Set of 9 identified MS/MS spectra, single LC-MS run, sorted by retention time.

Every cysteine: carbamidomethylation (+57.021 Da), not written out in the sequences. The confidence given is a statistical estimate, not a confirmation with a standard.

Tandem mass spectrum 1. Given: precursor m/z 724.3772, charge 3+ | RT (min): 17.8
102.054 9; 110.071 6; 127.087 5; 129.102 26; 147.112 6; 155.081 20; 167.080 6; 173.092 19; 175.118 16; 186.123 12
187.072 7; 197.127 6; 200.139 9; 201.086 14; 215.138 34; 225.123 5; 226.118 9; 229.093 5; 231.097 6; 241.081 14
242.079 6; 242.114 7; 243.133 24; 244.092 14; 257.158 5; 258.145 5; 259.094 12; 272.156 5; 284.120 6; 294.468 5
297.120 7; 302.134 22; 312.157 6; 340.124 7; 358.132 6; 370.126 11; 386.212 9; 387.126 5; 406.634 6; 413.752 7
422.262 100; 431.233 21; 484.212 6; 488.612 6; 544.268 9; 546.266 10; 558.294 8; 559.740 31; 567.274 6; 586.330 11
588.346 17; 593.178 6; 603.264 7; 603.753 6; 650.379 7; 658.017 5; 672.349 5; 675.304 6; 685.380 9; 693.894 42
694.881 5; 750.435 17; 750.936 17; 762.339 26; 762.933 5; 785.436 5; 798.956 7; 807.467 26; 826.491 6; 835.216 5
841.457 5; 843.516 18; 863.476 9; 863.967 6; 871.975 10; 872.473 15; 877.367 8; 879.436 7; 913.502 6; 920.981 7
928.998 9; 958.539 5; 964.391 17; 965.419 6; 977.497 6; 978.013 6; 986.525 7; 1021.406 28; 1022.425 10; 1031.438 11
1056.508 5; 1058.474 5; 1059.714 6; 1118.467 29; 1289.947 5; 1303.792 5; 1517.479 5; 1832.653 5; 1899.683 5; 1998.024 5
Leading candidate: AENNENISKNVDVRPKTSR - 99%
Calculated mass: 2170.1091 Da
Backbone bonds with an ion: 11 of 18
Order taken from the database: A1-E2, E5-N6, N10-V11, V13-R14, P15-S18
Ions assigned: 422.262 is y(7)++, 693.894 is y(12)++, 173.092 is a(2), 843.516 is y(7), 588.346 is y(5), 750.936 is y(13)++ M+1, 750.435 is y(13)++, 175.118 is y(1), 872.473 is y(15)++ M+1, 201.086 is b(2), 586.330 is y(10)++, 871.975 is y(15)++, 102.054 is imm(E), 685.380 is y(12)-NH3++, 928.998 is y(16)++, 297.120 is b(3)-H2O, 340.124 is ENN-H2O internal, 650.379 is y(11)++, 413.752 is y(7)-NH3++, 358.132 is ENN internal, 826.491 is y(7)-NH3, 977.497 is y(17)-NH3++, 958.539 is y(8)

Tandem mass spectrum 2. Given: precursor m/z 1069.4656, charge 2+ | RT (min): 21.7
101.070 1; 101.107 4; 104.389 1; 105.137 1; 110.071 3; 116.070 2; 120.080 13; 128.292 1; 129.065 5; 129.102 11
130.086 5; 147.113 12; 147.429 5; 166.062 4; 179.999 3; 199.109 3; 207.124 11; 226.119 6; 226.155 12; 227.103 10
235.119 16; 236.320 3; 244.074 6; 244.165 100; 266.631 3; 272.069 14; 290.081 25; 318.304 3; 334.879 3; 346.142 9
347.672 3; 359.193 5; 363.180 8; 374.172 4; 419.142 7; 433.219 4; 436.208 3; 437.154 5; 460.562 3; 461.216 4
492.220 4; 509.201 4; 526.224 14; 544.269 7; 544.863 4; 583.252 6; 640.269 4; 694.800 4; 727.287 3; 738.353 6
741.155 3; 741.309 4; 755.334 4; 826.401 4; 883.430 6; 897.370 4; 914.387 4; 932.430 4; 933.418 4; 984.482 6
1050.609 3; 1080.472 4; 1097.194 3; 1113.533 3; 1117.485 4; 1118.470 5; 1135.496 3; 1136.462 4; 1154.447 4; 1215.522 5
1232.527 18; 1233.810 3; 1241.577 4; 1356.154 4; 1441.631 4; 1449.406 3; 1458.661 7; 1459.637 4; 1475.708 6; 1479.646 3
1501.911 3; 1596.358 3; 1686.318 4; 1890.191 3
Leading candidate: ECFPEPHQETGGPQGQDPK - 99%
Calculated mass: 2136.9171 Da
Backbone bonds with an ion: 12 of 18
Order taken from the database: E1-C2, P4-E5, P6-H7, G12-Q14, G15-Q16
Ions assigned: 244.165 is y(2), 290.081 is b(2), 235.119 is PH internal, 526.224 is PQGQD internal, 272.069 is b(2)-H2O, 120.080 is imm(F), 226.155 is y(2)-H2O, 147.113 is y(1), 207.124 is PH-CO internal, 129.102 is y(1)-H2O, 227.103 is PE internal, 363.180 is PHQ internal, 544.269 is y(5), 1458.661 is y(14)-NH3, 419.142 is b(3)-H2O, 738.353 is y(14)++, 226.119 is PQ internal, 984.482 is y(10), 1475.708 is y(14), 883.430 is y(9), 359.193 is y(3), 437.154 is b(3), 130.086 is y(1)-NH3, 1241.577 is y(12), 826.401 is y(8), 1136.462 is b(9)-H2O, 492.220 is EPHQ internal, 374.172 is FPE internal, 433.219 is y(9)-H2O++, 461.216 is PEPH internal, 1154.447 is b(9), 897.370 is b(7), 101.107 is imm(K), 1113.533 is y(11), 199.109 is PE-CO internal, 110.071 is imm(H), 101.070 is imm(Q)

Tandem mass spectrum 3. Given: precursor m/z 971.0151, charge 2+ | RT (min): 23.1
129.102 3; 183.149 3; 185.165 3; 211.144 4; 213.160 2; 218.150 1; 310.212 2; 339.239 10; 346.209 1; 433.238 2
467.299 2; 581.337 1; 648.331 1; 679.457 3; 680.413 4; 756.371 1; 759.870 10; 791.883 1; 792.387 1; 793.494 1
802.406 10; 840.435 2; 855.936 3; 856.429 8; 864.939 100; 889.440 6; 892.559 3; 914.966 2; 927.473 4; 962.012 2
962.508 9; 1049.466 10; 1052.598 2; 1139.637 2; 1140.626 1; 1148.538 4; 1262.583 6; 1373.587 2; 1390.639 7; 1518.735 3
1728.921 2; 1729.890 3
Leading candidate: LVPIKQNVCSPGSQSGAAK - 99%
Calculated mass: 1940.0149 Da
Backbone bonds with an ion: 13 of 18
Order taken from the database: L1-V2, P11-G12, S13-Q14, G16-A17, A18-K19
Ions assigned: 864.939 is y(17)++, 802.406 is y(9), 759.870 is y(15)++, 1049.466 is y(11), 339.239 is PIK internal, 962.508 is parent-NH3++, 856.429 is y(17)-NH3++, 1390.639 is y(14), 1262.583 is y(13), 889.440 is y(10), 680.413 is PIKQNV internal, 211.144 is PI internal, 1148.538 is y(12), 892.559 is b(8), 129.102 is y(1)-H2O, 855.936 is y(17)-H2O++, 185.165 is a(2), 1518.735 is y(15), 183.149 is PI-CO internal, 433.238 is y(5), 310.212 is b(3), 213.160 is b(2), 962.012 is parent-H2O++, 467.299 is PIKQ internal, 1052.598 is b(9), 346.209 is y(4), 218.150 is y(2), 793.494 is b(7), 648.331 is y(7), 581.337 is PIKQN internal

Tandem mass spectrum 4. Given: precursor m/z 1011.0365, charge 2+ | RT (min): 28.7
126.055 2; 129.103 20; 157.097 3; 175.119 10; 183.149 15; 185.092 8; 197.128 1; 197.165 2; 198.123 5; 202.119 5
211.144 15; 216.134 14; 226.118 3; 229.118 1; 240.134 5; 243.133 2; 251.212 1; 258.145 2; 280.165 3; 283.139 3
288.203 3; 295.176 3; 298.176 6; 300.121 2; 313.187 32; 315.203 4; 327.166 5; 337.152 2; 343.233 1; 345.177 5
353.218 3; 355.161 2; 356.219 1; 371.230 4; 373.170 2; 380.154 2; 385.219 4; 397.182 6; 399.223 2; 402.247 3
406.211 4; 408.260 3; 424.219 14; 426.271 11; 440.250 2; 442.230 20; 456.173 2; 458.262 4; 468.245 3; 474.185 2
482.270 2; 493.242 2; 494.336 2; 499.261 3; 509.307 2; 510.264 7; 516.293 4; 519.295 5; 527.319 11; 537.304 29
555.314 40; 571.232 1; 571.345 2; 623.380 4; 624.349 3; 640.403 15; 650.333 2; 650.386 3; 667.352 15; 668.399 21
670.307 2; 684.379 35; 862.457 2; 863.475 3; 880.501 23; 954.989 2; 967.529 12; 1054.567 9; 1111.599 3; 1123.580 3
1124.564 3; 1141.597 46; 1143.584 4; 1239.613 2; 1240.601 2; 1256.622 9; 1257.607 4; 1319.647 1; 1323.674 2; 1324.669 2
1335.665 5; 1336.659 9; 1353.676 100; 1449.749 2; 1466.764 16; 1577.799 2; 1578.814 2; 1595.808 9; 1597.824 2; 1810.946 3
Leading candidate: LPSKELPDSSSPVPANNIR - 99%
Calculated mass: 2020.0589 Da
Backbone bonds with an ion: 15 of 18
Order taken from the database: L1-P2, P12-V13, P14-A15
Ions assigned: 1353.676 is y(13), 1141.597 is y(11), 555.314 is b(5), 684.379 is y(6), 313.187 is PSK internal, 537.304 is b(5)-H2O, 880.501 is y(8), 668.399 is b(6), 442.230 is PSKE internal, 1466.764 is y(14), 640.403 is a(6), 211.144 is b(2), 667.352 is y(6)-NH3, 183.149 is a(2), 216.134 is SK internal, 967.529 is y(9), 426.271 is b(4), 527.319 is a(5), 175.119 is y(1), 1595.808 is y(15), 1054.567 is y(10), 1256.622 is y(12), 1336.659 is y(13)-NH3, 185.092 is PS internal, 510.264 is PANNI internal, 298.176 is b(3), 397.182 is PANN internal, 240.134 is KE-H2O internal, 198.123 is SK-H2O internal, 327.166 is SKE-H2O internal, 345.177 is SKE internal, 1335.665 is y(13)-H2O, 371.230 is KEL internal, 516.293 is y(4), 458.262 is SKEL internal, 385.219 is y(3)-NH3, 863.475 is y(8)-NH3, 283.139 is PAN internal, 1810.946 is y(17), 499.261 is y(4)-NH3, 402.247 is y(3), 408.260 is b(4)-H2O, 288.203 is y(2), 650.386 is b(6)-H2O, 295.176 is PSK-H2O internal, 353.218 is KEL-H2O internal, 157.097 is PS-CO internal, 280.165 is b(3)-H2O, 300.121 is PDS internal, 862.457 is y(16)++, 243.133 is EL internal, 1578.814 is y(15)-H2O M+1, 258.145 is KE internal, 1577.799 is y(15)-H2O, 474.185 is PDSSS internal, 197.128 is PV internal, 571.232 is PDSSSP internal

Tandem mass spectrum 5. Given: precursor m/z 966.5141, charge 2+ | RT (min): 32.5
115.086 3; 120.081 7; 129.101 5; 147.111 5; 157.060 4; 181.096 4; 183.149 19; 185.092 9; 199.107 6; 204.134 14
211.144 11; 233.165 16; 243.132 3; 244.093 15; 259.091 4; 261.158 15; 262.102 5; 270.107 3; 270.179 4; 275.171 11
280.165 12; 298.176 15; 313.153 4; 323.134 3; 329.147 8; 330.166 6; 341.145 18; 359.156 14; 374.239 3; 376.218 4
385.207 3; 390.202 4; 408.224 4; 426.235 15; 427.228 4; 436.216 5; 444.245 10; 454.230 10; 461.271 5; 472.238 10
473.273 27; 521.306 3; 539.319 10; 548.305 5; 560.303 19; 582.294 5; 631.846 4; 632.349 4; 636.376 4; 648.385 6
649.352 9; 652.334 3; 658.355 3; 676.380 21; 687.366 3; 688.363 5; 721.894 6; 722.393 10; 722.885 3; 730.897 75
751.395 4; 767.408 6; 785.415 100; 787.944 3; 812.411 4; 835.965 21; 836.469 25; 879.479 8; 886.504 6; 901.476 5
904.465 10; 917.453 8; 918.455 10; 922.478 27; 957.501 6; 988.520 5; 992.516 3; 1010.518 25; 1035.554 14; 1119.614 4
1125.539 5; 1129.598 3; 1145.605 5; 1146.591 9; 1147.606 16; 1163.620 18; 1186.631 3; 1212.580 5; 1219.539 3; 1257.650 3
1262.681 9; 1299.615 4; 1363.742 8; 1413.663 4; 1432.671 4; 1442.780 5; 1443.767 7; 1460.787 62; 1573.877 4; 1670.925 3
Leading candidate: SSSPLPTVQLHPQSPTAGK - 99%
Calculated mass: 1931.0112 Da
Backbone bonds with an ion: 17 of 18
Order taken from the database: none
Ions assigned: 785.415 is y(8), 730.897 is y(14)++, 1460.787 is y(14), 922.478 is y(9), 473.273 is y(5), 836.469 is y(16)++ M+1, 676.380 is PTVQLH internal, 835.965 is y(16)++, 183.149 is PL-CO internal, 560.303 is y(6), 341.145 is b(4)-H2O, 1163.620 is y(11), 1147.606 is b(11), 298.176 is SPL internal, 426.235 is PTVQ internal, 244.093 is b(3)-H2O, 359.156 is b(4), 204.134 is y(2), 1035.554 is y(10), 280.165 is SPL-H2O internal, 211.144 is PL internal, 275.171 is y(3), 472.238 is b(5), 539.319 is PTVQL internal, 454.230 is b(5)-H2O, 444.245 is a(5), 904.465 is y(9)-H2O, 722.393 is y(14)-NH3++, 1146.591 is y(11)-NH3, 185.092 is SP internal, 1262.681 is y(12), 879.479 is y(17)++, 1363.742 is y(13), 1443.767 is y(14)-NH3, 721.894 is y(14)-H2O++, 957.501 is parent-H2O++, 767.408 is y(8)-H2O, 199.107 is PT internal, 129.101 is y(1)-H2O, 147.111 is y(1), 688.363 is y(7), 1442.780 is y(14)-H2O, 1145.605 is y(11)-H2O, 262.102 is b(3), 632.349 is y(12)++ M+1, 1119.614 is a(11), 1573.877 is y(15), 313.153 is PQS internal, 376.218 is y(4), 181.096 is PT-H2O internal, 751.395 is b(8)-H2O, 631.846 is y(12)++, 157.060 is b(2)-H2O, 636.376 is PLPTVQ internal, 385.207 is SSPL internal, 1129.598 is b(11)-H2O, 1670.925 is y(16), 652.334 is b(7)-H2O
Probable co-eluting peptide: FLEENSSDPTYTSSLGGK, 2+, precursor 966.45. Ions: 261.158 is b(2), 374.239 is y(4), 390.202 is b(3), 461.271 is y(5), 548.305 is y(6), 649.352 is y(7), 812.411 is y(8), 1010.518 is y(10), 1125.539 is y(11), 1212.580 is y(12), 1299.615 is y(13)

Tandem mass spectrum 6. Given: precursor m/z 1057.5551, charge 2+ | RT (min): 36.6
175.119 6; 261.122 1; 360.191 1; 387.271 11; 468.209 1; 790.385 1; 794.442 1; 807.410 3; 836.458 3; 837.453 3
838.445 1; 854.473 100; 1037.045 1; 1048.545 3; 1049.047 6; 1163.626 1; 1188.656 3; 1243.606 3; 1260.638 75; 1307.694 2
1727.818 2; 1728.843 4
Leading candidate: YPVAGYRPLQDPPSADLVR - 90%
Calculated mass: 2113.0956 Da
Backbone bonds with an ion: 6 of 18
Order taken from the database: Y1-P2, A4-R7, P8-D11, P12-D16, L17-V18
Ions assigned: 854.473 is y(8), 1260.638 is b(11), 387.271 is y(3), 175.119 is y(1), 1049.047 is parent-NH3++, 837.453 is y(8)-NH3, 807.410 is b(7), 836.458 is y(8)-H2O, 1243.606 is b(11)-NH3, 1048.545 is parent-H2O++, 1307.694 is y(12), 790.385 is b(7)-NH3, 468.209 is PPSAD internal, 261.122 is b(2), 360.191 is b(3)

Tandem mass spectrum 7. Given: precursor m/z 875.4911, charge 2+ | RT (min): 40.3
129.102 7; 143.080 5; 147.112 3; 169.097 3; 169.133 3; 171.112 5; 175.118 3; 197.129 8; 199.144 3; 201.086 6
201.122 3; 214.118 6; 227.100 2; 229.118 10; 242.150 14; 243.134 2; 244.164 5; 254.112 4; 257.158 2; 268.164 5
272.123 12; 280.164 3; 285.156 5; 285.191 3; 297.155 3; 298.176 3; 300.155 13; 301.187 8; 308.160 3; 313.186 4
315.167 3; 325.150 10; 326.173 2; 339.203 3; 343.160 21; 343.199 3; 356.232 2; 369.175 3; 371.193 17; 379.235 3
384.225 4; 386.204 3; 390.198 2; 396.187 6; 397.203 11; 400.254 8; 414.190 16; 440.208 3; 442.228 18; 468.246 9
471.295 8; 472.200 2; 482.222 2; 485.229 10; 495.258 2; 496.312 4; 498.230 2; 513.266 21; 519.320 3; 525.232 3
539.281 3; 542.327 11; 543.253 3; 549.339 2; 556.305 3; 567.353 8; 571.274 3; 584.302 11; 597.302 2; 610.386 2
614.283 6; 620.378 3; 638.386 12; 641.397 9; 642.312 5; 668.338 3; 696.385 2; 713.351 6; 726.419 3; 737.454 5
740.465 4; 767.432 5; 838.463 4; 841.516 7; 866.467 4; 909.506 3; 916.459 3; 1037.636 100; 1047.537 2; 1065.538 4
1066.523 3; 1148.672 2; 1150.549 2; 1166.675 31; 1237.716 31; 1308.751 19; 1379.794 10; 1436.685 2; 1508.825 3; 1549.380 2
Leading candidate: AAVEAAAEPVTVVAAVGPK - 99%
Calculated mass: 1748.9672 Da
Backbone bonds with an ion: 16 of 18
Order taken from the database: P9-V10
Ions assigned: 1037.636 is y(11), 1166.675 is y(12), 1237.716 is y(13), 343.160 is EAAA internal, 513.266 is b(6), 1308.751 is y(14), 442.228 is b(5), 371.193 is b(4), 242.150 is b(3), 300.155 is AVE internal, 272.123 is EAA internal, 542.327 is y(6), 584.302 is b(7), 1379.794 is y(15), 229.118 is VE internal, 641.397 is y(7), 400.254 is y(4), 301.187 is y(3), 471.295 is y(5), 197.129 is PV internal, 567.353 is PVTVVA internal, 129.102 is y(1)-H2O, 841.516 is y(9), 214.118 is AAA internal, 201.086 is EA internal, 713.351 is b(8), 143.080 is b(2), 171.112 is AV internal, 244.164 is y(2), 740.465 is y(8), 254.112 is EAA-H2O internal, 496.312 is PVTVV internal, 147.112 is y(1), 280.164 is PVT-H2O internal, 169.133 is PV-CO internal, 1508.825 is y(16), 201.122 is VT internal, 369.175 is AAEP internal, 298.176 is PVT internal, 343.199 is a(4), 308.160 is EPV-H2O internal, 199.144 is VV internal, 556.305 is a(7), 519.320 is y(11)++, 1148.672 is y(12)-H2O, 326.173 is EPV internal, 495.258 is b(6)-H2O

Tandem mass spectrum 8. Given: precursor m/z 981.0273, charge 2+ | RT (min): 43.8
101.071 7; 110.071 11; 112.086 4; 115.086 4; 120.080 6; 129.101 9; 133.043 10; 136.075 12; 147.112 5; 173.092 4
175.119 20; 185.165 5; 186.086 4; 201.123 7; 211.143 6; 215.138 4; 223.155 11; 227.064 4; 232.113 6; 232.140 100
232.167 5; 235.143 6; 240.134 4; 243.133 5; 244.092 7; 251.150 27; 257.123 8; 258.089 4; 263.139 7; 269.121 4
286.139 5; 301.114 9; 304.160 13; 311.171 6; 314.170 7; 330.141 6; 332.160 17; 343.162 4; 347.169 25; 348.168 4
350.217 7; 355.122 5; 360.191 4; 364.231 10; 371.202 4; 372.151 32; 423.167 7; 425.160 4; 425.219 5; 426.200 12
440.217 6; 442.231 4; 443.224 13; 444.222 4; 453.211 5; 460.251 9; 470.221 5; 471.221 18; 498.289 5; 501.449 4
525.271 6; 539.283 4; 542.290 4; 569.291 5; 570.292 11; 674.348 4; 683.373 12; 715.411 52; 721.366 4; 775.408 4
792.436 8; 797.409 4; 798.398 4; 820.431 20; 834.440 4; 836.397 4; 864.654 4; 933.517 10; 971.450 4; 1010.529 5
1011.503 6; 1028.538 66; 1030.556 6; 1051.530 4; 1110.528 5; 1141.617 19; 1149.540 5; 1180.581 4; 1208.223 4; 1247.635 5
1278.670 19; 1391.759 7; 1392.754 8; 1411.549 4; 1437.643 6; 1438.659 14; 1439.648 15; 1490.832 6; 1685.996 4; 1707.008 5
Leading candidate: AGQDVVLHLPTDGVVLDGR - 99%
Calculated mass: 1960.0378 Da
Backbone bonds with an ion: 13 of 18
Order taken from the database: A1-Q3, T11-D12, G13-V15
Ions assigned: 232.140 is y(2), 1028.538 is y(10), 715.411 is y(7), 372.151 is b(4), 251.150 is LH internal, 347.169 is y(3), 175.119 is y(1), 820.431 is b(8), 1141.617 is y(11), 1278.670 is y(12), 471.221 is b(5), 443.224 is y(4)-NH3, 683.373 is b(7), 110.071 is imm(H), 223.155 is LH-CO internal, 570.292 is b(6), 933.517 is b(9), 301.114 is GQD internal, 460.251 is y(4), 257.123 is b(3), 792.436 is a(8), 1392.754 is y(13) M+1, 244.092 is QD internal, 101.071 is a(2), 1391.759 is y(13), 350.217 is VLH internal, 314.170 is DVV internal, 330.141 is y(3)-NH3, 1030.556 is b(10), 211.143 is LP internal, 1011.503 is y(10)-NH3, 1490.832 is y(14), 453.211 is b(5)-H2O, 355.122 is b(4)-NH3, 470.221 is PTDGV internal, 569.291 is PTDGVV internal, 286.139 is LDG internal, 1010.529 is y(10)-H2O, 112.086 is imm(R-NH3), 186.086 is GQ internal, 442.231 is QDVV internal, 542.290 is y(5)-NH3, 343.162 is QDV internal

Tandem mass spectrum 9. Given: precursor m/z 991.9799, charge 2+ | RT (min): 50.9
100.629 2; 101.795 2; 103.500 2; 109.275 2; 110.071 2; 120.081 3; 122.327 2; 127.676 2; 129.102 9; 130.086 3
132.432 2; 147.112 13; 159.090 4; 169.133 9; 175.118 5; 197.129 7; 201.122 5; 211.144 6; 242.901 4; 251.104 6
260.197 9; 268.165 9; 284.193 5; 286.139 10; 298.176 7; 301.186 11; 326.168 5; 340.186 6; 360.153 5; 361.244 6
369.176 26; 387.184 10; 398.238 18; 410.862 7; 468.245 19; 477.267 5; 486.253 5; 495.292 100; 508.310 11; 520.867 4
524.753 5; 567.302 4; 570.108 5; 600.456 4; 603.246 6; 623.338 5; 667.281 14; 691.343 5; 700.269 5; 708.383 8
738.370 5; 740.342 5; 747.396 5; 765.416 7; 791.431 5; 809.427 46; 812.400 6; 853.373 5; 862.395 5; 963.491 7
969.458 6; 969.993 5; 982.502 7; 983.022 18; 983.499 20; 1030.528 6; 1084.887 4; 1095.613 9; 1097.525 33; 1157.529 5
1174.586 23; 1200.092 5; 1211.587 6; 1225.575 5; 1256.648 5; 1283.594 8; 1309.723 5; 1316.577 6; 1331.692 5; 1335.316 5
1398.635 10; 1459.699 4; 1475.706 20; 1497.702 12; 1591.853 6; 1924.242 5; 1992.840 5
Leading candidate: DGITVVDWPFDDGAPPPGK - 99%
Calculated mass: 1981.9422 Da
Backbone bonds with an ion: 12 of 18
Order taken from the database: D1-I3, F10-D11, D12-A14, P17-G18
Ions assigned: 495.292 is y(5), 1097.525 is y(11), 369.176 is b(4)-H2O, 983.499 is b(9), 468.245 is b(5)-H2O, 398.238 is y(4), 147.112 is y(1), 1497.702 is y(14), 301.186 is y(3), 387.184 is b(4), 286.139 is b(3), 1398.635 is y(13), 129.102 is y(1)-H2O, 1283.594 is y(12), 486.253 is b(5), 738.370 is y(8), 201.122 is TV internal, 360.153 is PFD internal, 740.342 is y(14)-H2O++, 567.302 is b(6)-H2O, 159.090 is imm(W), 130.086 is y(1)-NH3, 120.081 is imm(F)

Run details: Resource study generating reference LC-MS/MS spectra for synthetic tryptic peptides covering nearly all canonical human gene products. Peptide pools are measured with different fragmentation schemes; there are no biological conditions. Sample conditions: run type: standard. Ions fragmented via HCD. The sample consists of synthetic peptides.